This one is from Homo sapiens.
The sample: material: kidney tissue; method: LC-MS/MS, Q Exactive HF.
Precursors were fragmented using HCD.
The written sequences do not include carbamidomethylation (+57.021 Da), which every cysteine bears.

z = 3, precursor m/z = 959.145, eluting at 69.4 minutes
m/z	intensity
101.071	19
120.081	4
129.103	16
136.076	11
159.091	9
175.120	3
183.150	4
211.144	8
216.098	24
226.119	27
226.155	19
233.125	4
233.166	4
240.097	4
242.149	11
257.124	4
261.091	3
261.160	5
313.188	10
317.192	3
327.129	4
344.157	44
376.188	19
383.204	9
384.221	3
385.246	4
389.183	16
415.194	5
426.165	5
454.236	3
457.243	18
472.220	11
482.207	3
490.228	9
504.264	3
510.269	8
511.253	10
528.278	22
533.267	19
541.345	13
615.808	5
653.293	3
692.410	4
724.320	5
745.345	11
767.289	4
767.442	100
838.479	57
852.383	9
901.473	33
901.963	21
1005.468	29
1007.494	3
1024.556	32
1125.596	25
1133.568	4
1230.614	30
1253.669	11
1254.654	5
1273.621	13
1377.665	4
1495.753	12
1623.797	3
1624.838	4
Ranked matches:
  SQQLAPQYTYAQGGQQTWAPERPLVG selected as M+1	fairly high
Modified residues: none
Molecular formula: C128H192N36O40
Calculated mass: 2873.4097 Da
Protein: Filamin-A (FLNA, P21333)
Position in protein: 1754-1779
Neutral mass: 2874.413 Da (M+1 peak)
Stretches of unproven order: S1-Q2, P6-A11, G13-Q15, P20-E21, P23-G26
Fragment annotation: 101.071 -> imm(Q), 136.076 -> imm(Y), 159.091 -> imm(W), 183.150 -> internal PL-CO, 211.144 -> internal PL, 216.098 -> b_2, 226.119 -> internal PQ, 242.149 -> internal QL, 257.124 -> internal QQ, 313.188 -> internal QLA, 327.129 -> b_3-NH3, 344.157 -> b_3, 383.204 -> internal PER, 384.221 -> y_7^2+, 385.246 -> y_4, 389.183 -> internal PQY, 415.194 -> internal GQQT, 457.243 -> b_4, 490.228 -> internal PQYT, 504.264 -> y_9-NH3^2+, 510.269 -> b_5-H2O, 511.253 -> b_5-NH3, 528.278 -> b_5, 541.345 -> y_5, 653.293 -> internal PQYTY, 692.410 -> internal PERPLV, 767.442 -> y_7, 838.479 -> y_8, 1024.556 -> y_9, 1125.596 -> y_10, 1253.669 -> y_11, 1495.753 -> y_14, 1623.797 -> y_15